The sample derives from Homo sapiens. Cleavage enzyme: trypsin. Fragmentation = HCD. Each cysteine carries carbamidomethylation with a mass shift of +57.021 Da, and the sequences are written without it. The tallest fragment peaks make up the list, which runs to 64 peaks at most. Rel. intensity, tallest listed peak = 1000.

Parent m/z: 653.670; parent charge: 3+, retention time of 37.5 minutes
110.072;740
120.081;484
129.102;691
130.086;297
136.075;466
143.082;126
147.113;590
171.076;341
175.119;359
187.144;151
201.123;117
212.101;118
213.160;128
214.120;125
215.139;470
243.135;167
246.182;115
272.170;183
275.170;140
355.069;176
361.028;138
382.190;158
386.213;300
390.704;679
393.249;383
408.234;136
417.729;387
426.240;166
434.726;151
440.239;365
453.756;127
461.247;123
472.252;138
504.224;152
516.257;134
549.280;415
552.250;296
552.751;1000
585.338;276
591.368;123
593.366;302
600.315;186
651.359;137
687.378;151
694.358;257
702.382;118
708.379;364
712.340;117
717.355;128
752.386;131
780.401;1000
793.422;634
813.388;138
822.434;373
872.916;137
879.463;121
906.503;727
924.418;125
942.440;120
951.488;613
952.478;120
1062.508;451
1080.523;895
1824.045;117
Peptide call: KSHIANEVEENDSIFVK
Estimated confidence: 0.90
Molecular formula: C85H135N23O30; Theoretical neutral mass: 1957.9745 Da; Intensity explained: 45%; Cleavages seen: 9 of 16; Precursor neutral mass: 1957.988 Da; Order taken from the database: K1-N6, N11-D12, S13-I14
Explained peaks: 110.072 imm(H); 120.081 imm(F); 129.102 y1-H2O; 130.086 y1-NH3; 147.113 y1; 201.123 SI internal; 246.182 y2; 382.190 b7-NH3++; 390.704 b7++; 393.249 y3; 440.239 b8++; 593.366 y5; 651.359 b6; 780.401 b7; 822.434 y7; 879.463 b8; 951.488 y8; 1062.508 y9-H2O; 1080.523 y9